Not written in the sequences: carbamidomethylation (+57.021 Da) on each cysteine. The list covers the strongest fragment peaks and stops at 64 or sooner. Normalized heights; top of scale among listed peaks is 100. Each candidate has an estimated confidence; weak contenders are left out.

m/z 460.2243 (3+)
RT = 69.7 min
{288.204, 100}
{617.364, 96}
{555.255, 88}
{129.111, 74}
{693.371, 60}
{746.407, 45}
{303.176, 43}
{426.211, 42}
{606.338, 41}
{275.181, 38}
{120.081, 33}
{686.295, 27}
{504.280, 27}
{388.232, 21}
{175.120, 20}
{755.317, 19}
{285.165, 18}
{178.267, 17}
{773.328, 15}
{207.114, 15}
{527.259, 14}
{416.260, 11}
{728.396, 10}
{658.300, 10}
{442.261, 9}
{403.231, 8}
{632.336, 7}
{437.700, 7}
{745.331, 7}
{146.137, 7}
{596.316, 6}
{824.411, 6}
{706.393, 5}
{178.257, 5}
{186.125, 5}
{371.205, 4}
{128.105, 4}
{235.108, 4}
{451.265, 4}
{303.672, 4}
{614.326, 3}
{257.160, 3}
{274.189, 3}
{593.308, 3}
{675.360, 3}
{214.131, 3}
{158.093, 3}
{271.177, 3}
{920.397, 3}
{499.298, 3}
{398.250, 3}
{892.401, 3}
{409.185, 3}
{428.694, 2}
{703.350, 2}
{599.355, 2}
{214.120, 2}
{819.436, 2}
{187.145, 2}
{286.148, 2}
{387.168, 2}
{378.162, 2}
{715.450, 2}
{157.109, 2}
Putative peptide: RGPDEMSFANVR (99%)
Calculated mass: 1377.6459 Da | Precursor error: +3.7 ppm | Explained intensity: 42% | Bonds covered: 9 of 11 | Precursor neutral mass: 1377.651 Da | Stretches of unproven order: R1-G2, P3-D4
Peaks accounted for:
{288.204, 100} [unassigned]
{617.364, 96} [unassigned]
{555.255, 88} [b5]
{129.111, 74} [unassigned]
{693.371, 60} [y6]
{746.407, 45} [unassigned]
{303.176, 43} [unassigned]
{426.211, 42} [b4]
{606.338, 41} [y5]
{275.181, 38} [unassigned]
{120.081, 33} [imm F]
{686.295, 27} [b6]
{504.280, 27} [unassigned]
{388.232, 21} [y3]
{175.120, 20} [y1]
{755.317, 19} [b7-H2O]
{285.165, 18} [unassigned]
{178.267, 17} [unassigned]
{773.328, 15} [b7]
{207.114, 15} [unassigned]
{527.259, 14} [a5]
{416.260, 11} [unassigned]
{728.396, 10} [unassigned]
{658.300, 10} [a6]
{442.261, 9} [unassigned]
{403.231, 8} [unassigned]
{632.336, 7} [unassigned]
{437.700, 7} [unassigned]
{745.331, 7} [a7]
{146.137, 7} [unassigned]
{596.316, 6} [unassigned]
{824.411, 6} [y7]
{706.393, 5} [unassigned]
{178.257, 5} [unassigned]
{186.125, 5} [unassigned]
{371.205, 4} [y3-NH3]
{128.105, 4} [unassigned]
{235.108, 4} [unassigned]
{451.265, 4} [unassigned]
{303.672, 4} [y5 2+]
{614.326, 3} [unassigned]
{257.160, 3} [y2-NH3]
{274.189, 3} [y2]
{593.308, 3} [unassigned]
{675.360, 3} [y6-H2O]
{214.131, 3} [b2]
{158.093, 3} [y1-NH3]
{271.177, 3} [unassigned]
{920.397, 3} [b8]
{499.298, 3} [unassigned]
{398.250, 3} [unassigned]
{892.401, 3} [a8]
{409.185, 3} [b4-NH3]
{428.694, 2} [unassigned]
{703.350, 2} [unassigned]
{599.355, 2} [unassigned]
{214.120, 2} [unassigned]
{819.436, 2} [unassigned]
{187.145, 2} [unassigned]
{286.148, 2} [unassigned]
{387.168, 2} [b7 2+]
{378.162, 2} [b7-H2O 2+]
{715.450, 2} [unassigned]
{157.109, 2} [y1-H2O]

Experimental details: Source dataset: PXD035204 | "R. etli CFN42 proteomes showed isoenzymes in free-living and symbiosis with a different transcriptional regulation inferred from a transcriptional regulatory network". Source species: Rhizobium etli CFN 42. Recorded for this sample: strain: CFN42; material: bacteroids from root nodules; setting: symbiosis with Phaseolus vulgaris; time: 18 days post-inoculation. Proteolysis was carried out with trypsin. The spectra come from LTQ, and fragmentation was by HCD.